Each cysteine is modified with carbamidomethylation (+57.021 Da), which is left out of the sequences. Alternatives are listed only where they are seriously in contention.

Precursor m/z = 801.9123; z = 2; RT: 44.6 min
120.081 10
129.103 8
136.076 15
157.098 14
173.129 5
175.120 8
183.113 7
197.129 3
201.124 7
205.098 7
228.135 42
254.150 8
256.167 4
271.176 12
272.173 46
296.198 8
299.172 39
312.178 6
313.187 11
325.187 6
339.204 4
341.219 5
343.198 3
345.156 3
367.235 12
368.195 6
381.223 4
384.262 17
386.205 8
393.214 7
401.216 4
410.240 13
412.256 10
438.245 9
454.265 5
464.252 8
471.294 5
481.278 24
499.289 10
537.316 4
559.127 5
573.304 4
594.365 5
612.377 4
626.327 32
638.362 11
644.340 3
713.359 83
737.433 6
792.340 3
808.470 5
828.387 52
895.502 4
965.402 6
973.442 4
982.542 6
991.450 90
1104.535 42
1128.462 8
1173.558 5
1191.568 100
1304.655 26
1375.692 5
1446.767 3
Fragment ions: y_1 +R (175.120); y_2 +P (272.173); y_3 +E (401.216); y_5 +PQ (626.327); y_6 +S (713.359); y_7 +D (828.387); y_8 +Y (991.450); y_9 +L (1104.535); y_10 +S (1191.568); y_11 +L (1304.655); y_12 +A (1375.692); b_2 +GV (157.098); b_3 +A (228.135); b_4 +A (299.172); b_5 +L (412.256); b_6 +S (499.289); b_7 +L (612.377); y_8-H2O (973.442); y_10-H2O (1173.558); b_6-H2O (481.278); b_7-H2O (594.365); a_2 (129.103); a_4 (271.176); a_5 (384.262); a_6 (471.294); internal-LS-CO (173.129); internal-LS-H2O (183.113); internal-LS (201.124); internal-AAL (256.167); internal-AALS (343.198); imm(Y) (136.076)
Hits:
- GVAALSLYDSPQEPR, 0.99
Calculated mass: 1601.8049 Da | Precursor error: +3.2 ppm | Share of listed intensity explained: 78% | Source protein: Docking protein 2 (DOK2, O60496) | Location: 350-364 | Organism: Homo sapiens | Observed mass: 1601.810 Da | Residues whose order the peaks leave open: G1-V2, P11-Q12

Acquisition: The biological material was derived from Homo sapiens. Fragmented by HCD.